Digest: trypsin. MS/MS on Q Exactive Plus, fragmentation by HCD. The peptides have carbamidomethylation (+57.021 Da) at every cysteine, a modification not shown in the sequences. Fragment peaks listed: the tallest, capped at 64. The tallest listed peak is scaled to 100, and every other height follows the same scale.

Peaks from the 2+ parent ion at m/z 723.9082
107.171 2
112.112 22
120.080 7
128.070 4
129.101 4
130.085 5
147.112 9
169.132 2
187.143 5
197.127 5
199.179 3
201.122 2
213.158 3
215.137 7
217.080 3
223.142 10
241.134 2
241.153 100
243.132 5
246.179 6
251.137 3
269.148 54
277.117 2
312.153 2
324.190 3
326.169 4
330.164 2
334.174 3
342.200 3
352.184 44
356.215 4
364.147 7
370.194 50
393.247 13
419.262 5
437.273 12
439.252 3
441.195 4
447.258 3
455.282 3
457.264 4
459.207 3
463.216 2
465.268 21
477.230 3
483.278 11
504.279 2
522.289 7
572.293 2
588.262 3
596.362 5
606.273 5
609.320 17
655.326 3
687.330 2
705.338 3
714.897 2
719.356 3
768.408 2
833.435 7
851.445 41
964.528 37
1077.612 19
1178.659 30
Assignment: (+26)-ELTLIELSEFVK, probability 90%
Monoisotopic mass: 1445.8017 Da; Mass error: +0.1 ppm; Bond coverage: 9 of 11; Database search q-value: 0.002; Order not fixed by the main ion series: E1-L2, E6-L7
Fragment matches:
| m/z | ion |
|---|---|
| 120.080 | immonium F |
| 128.070 | a1 |
| 129.101 | y1-H2O |
| 130.085 | y1-NH3 |
| 147.112 | y1 |
| 187.143 | internal LT-CO |
| 197.127 | internal LT-H2O |
| 201.122 | internal LS |
| 215.137 | internal LT |
| 217.080 | internal SE |
| 241.153 | a2 |
| 243.132 | internal IE |
| 246.179 | y2 |
| 251.137 | b2-H2O |
| 269.148 | b2 |
| 277.117 | internal EF |
| 312.153 | internal ELS-H2O |
| 330.164 | internal ELS |
| 342.200 | a3 |
| 352.184 | b3-H2O |
| 356.215 | internal LIE |
| 364.147 | internal SEF |
| 370.194 | b3 |
| 393.247 | y3 |
| 455.282 | a4 |
| 457.264 | internal TLIE |
| 459.207 | internal ELSE |
| 463.216 | internal SEFV |
| 465.268 | b4-H2O |
| 477.230 | internal LSEF |
| 483.278 | b4 |
| 504.279 | y4-H2O |
| 522.289 | y4 |
| 596.362 | b5 |
| 609.320 | y5 |
| 714.897 | precursor-H2O++ |
| 833.435 | y7-H2O |
| 851.445 | y7 |
| 964.528 | y8 |
| 1077.612 | y9 |
| 1178.659 | y10 |